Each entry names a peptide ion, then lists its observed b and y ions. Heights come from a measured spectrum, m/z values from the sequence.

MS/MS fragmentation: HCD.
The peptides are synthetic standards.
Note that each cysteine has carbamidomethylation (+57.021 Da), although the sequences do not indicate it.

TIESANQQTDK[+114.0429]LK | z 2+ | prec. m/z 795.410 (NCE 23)
147.113 / 13 y1
215.139 / 29 b2
260.197 / 10 y2
344.182 / 22 b3
431.214 / 8 b4
502.251 / 7 b5
502.335 / 11 y3
544.788 / 3 y8++
580.307 / 3 y9++
616.294 / 9 b6
617.362 / 11 y4
623.823 / 33 y10++
688.344 / 100 y11++
718.409 / 24 y5
744.352 / 13 b7
744.886 / 8 y12++
846.468 / 25 y6
872.411 / 7 b8
973.458 / 3 b9
974.527 / 21 y7
1088.569 / 53 y8
1159.607 / 19 y9
1246.639 / 41 y10
1330.623 / 6 b11
1375.681 / 24 y11
1443.707 / 13 b12

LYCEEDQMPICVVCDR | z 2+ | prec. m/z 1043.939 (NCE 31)
175.119 / 10 y1
277.155 / 7 b2
290.146 / 4 y2
437.185 / 8 b3
450.177 / 16 y3
549.245 / 17 y4
566.228 / 3 b4
648.313 / 7 y5
695.271 / 2 b5
808.344 / 17 y6
810.297 / 3 b6
921.428 / 3 y7
938.356 / 4 b7
1018.481 / 100 y8
1069.396 / 2 b8
1149.521 / 23 y9
1277.580 / 10 y10
1392.607 / 12 y11
1521.649 / 8 y12
1650.692 / 5 y13
1810.723 / 2 y14

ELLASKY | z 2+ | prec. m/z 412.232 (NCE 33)
182.081 / 15 y1
243.134 / 23 b2
291.168 / 5 y5++
310.176 / 59 y2
397.208 / 66 y3
468.245 / 100 y4
581.329 / 37 y5
694.413 / 3 y6

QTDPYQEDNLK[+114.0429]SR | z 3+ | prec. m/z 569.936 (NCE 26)
175.119 / 4 y1
230.114 / 8 b2
252.648 / 4 y3++
262.151 / 30 y2
309.190 / 8 y4++
345.140 / 4 b3
366.212 / 8 y5++
423.725 / 9 y6++
442.193 / 6 b4
488.246 / 10 y7++
504.289 / 54 y3
552.276 / 17 y8++
605.257 / 16 b5
617.373 / 17 y4
633.807 / 16 y9++
682.334 / 100 y10++
731.416 / 18 y5
733.315 / 9 b6
739.847 / 29 y11++
790.371 / 6 y12++
846.443 / 26 y6
862.358 / 4 b7
975.485 / 28 y7
977.385 / 2 b8
1091.428 / 4 b9
1103.544 / 8 y8

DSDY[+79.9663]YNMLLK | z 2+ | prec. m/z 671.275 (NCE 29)
147.113 / 58 y1
203.066 / 33 b2
260.197 / 60 y2
318.093 / 21 b3
373.281 / 32 y3
504.321 / 27 y4
561.123 / 20 b4
570.246 / 37 y8++
613.762 / 30 y9++
618.364 / 52 y5
781.428 / 100 y6
838.229 / 4 b6
969.270 / 12 b7
1024.457 / 78 y7
1082.354 / 3 b8
1139.484 / 69 y8

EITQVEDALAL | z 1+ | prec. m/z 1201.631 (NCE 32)
243.134 / 73 b2
344.182 / 21 b3
472.240 / 96 b4
571.309 / 100 b5
700.351 / 22 b6
815.378 / 44 b7
886.415 / 86 b8
999.499 / 15 b9

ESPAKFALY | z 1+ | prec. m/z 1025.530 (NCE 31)
217.082 / 9 b2
295.165 / 8 y2
314.135 / 9 b3
385.172 / 34 b4
513.267 / 29 b5
641.366 / 38 y5
660.335 / 78 b6
731.372 / 100 b7
809.456 / 36 y7
844.456 / 42 b8

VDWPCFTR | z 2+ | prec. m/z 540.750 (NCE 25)
175.119 / 1 y1
215.103 / 11 b2
276.167 / 2 y2
340.663 / 20 y5++
401.182 / 9 b3
423.235 / 3 y3
433.703 / 58 y6++
498.235 / 1 b4
583.266 / 8 y4
680.318 / 100 y5
866.398 / 19 y6
981.425 / 13 y7

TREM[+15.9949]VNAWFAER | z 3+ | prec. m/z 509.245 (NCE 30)
175.119 / 14 y1
258.156 / 3 b2
261.637 / 6 y4++
267.621 / 6 b4++
304.162 / 5 y2
317.155 / 1 b5++
354.677 / 3 y5++
374.176 / 9 b6++
375.199 / 40 y3
387.199 / 6 b3
409.695 / 14 b7++
502.735 / 1 b8++
522.267 / 100 y4
534.234 / 20 b4
633.302 / 15 b5
708.346 / 38 y5
747.345 / 16 b6
779.383 / 20 y6
818.383 / 34 b7
893.426 / 7 y7
1004.462 / 5 b8

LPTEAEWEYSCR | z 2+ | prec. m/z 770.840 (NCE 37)
175.119 / 29 y1
211.144 / 29 b2
312.192 / 10 b3
335.150 / 11 y2
422.182 / 28 y3
441.234 / 12 b4
512.271 / 3 b5
585.245 / 71 y4
641.314 / 4 b6
714.288 / 60 y5
900.367 / 100 y6
1029.409 / 59 y7
1100.447 / 80 y8
1229.489 / 57 y9
1330.537 / 79 y10
1427.590 / 14 y11

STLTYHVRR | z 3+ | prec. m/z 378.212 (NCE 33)
175.119 / 56 y1
189.087 / 19 b2
284.177 / 23 y4++
331.220 / 3 y2
365.709 / 31 y5++
416.233 / 92 y6++
430.288 / 8 y3
472.775 / 100 y7++
523.299 / 18 y8++
567.347 / 9 y4
730.411 / 5 y5
831.458 / 3 y6

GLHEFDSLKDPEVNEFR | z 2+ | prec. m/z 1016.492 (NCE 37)
175.119 / 6 y1
308.172 / 29 b3
322.187 / 12 y2
437.214 / 16 b4
451.230 / 2 y3
565.273 / 3 y4
584.283 / 4 b5
664.341 / 9 y5
699.310 / 5 b6
786.342 / 4 b7
890.437 / 100 y7
899.426 / 1 b8
931.439 / 1 y15++
1005.464 / 7 y8
1133.559 / 6 y9
1142.548 / 2 b10
1246.643 / 3 y10
1333.675 / 8 y11
1448.702 / 4 y12
1595.770 / 4 y13
1724.813 / 2 y14

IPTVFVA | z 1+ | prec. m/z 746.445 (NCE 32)
189.123 / 10 y2
211.144 / 48 b2
312.192 / 100 b3
336.192 / 8 y3
411.260 / 93 b4
435.260 / 4 y4
558.329 / 90 b5
633.361 / 34 y6
657.397 / 39 b6

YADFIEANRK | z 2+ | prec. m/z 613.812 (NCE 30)
147.113 / 7 y1
235.108 / 44 b2
303.214 / 2 y2
350.135 / 68 b3
365.714 / 5 y6++
417.257 / 6 y3
439.248 / 20 y7++
488.294 / 26 y4
496.762 / 48 y8++
497.203 / 16 b4
532.280 / 33 y9++
610.287 / 6 b5
617.337 / 100 y5
730.421 / 68 y6
877.489 / 43 y7
992.516 / 63 y8
1063.553 / 18 y9
1080.511 / 2 b9